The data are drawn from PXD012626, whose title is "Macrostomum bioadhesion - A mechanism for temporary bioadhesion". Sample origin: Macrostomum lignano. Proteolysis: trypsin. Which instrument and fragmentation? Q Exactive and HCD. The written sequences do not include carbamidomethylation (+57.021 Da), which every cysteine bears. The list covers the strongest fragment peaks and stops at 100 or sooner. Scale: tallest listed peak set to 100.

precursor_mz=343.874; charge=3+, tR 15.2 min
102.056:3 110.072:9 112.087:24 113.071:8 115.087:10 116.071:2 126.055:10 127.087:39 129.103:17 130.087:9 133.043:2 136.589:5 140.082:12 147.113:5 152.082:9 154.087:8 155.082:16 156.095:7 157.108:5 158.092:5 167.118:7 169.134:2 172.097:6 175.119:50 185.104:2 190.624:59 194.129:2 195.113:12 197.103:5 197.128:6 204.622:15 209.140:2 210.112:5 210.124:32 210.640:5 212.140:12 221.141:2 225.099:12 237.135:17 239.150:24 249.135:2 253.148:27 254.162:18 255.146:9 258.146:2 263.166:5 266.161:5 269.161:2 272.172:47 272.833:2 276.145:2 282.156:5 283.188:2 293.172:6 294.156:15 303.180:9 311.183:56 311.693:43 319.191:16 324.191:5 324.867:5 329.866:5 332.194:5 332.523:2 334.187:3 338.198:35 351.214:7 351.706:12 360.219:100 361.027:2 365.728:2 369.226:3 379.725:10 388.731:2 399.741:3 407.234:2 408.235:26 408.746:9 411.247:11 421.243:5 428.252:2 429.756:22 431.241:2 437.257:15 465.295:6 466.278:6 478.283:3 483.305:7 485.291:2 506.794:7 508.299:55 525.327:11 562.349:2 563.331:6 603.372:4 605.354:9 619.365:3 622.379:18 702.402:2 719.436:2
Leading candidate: GPRPPPRPR, almost certain, 98%
Formula: C45H76N18O10
Calculated monoisotopic mass: 1028.5992 Da
Cleavages seen: 7 of 8
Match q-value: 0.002
Neutral mass: 1028.600 Da
Cleavage: one end was not made by the enzyme
Order not fixed by the main ion series: P6-R7
Marked peaks:
175.119,y1 +R
272.172,y2 +P
136.589,y2^2
525.327,y4 +PR
263.166,y4^2
622.379,y5 +P
311.693,y5^2
719.436,y6 +P
360.219,y6^2
324.867,y8^3 +PR
155.082,b2 +GP
311.183,b3 +R
156.095,b3^2
408.235,b4 +P
204.622,b4^2
253.148,b5^2 +P
379.725,b7^2 +PR
428.252,b8^2 +P
157.108,y1-H2O
158.092,y1-NH3
254.162,y2-H2O
255.146,y2-NH3
411.247,y3-NH3
508.299,y4-NH3
605.354,y5-NH3
303.180,y5-NH3^2
702.402,y6-NH3
351.706,y6-NH3^2
429.756,y7-NH3^2
478.283,y8-NH3^2
293.172,b3-H2O
294.156,b3-NH3
127.087,a2
283.188,a3
338.198,prec-NH3^3
167.118,internal-PP-CO
195.113,internal-PP
351.214,internal-PRP
112.087,immonium R-NH3